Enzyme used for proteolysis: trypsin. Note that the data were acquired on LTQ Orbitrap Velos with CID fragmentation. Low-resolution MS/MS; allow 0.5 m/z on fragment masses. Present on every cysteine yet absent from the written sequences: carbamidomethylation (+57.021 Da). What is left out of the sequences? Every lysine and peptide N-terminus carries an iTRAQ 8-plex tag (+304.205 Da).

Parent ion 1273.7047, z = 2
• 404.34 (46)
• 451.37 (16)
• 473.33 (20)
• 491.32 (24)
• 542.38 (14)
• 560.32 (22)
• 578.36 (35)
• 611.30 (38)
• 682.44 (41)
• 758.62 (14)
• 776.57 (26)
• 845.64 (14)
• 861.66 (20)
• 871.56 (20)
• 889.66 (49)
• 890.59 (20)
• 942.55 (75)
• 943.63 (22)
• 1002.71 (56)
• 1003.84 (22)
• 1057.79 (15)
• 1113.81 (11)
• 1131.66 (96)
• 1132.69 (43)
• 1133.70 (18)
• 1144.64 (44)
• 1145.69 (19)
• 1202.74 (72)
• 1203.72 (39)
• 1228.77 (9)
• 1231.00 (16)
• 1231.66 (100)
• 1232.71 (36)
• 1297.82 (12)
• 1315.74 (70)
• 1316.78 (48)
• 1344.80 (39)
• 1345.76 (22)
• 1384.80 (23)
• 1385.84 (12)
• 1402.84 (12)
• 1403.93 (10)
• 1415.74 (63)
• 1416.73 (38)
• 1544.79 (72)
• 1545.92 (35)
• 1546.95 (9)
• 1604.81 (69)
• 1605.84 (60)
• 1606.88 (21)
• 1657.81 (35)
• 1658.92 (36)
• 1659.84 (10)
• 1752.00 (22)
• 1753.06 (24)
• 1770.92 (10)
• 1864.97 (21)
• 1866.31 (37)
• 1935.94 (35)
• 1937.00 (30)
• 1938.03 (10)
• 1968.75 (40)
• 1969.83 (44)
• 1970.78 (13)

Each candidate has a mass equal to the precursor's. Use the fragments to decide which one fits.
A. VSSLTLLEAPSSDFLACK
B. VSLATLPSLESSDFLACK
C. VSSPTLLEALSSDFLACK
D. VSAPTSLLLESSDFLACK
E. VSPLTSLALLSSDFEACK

VSSPTLLEALSSDFLACK (C). Counting the matched b and y ions gives 17 for A, 19 for B, 27 for C, 15 for D and 11 for E.

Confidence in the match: secure, 99%
Fragment annotation:
404.34 b1
451.37 y1
473.33 b2-H2O
491.32 b2
560.32 b3-H2O
578.36 b3
611.30 y2
682.44 y3
776.57 b5
861.66 a6
871.56 b6-H2O
889.66 b6
890.59 b6 M+1
942.55 y5
943.63 y5 M+1
1002.71 b7
1003.84 b7 M+1
1113.81 b8-H2O
1131.66 b8
1132.69 b8 M+1
1144.64 y7
1145.69 y7 M+1
1202.74 b9
1203.72 b9 M+1
1231.66 y8
1232.71 y8 M+1
1297.82 b10-H2O
1315.74 b10
1316.78 b10 M+1
1344.80 y9
1345.76 y9 M+1
1384.80 b11-H2O
1385.84 b11-H2O M+1
1402.84 b11
1403.93 b11 M+1
1415.74 y10
1416.73 y10 M+1
1544.79 y11
1545.92 y11 M+1
1604.81 b13
1605.84 b13 M+1
1657.81 y12
1658.92 y12 M+1
1752.00 b14
1753.06 b14 M+1
1770.92 y13
1864.97 b15
1935.94 b16
1937.00 b16 M+1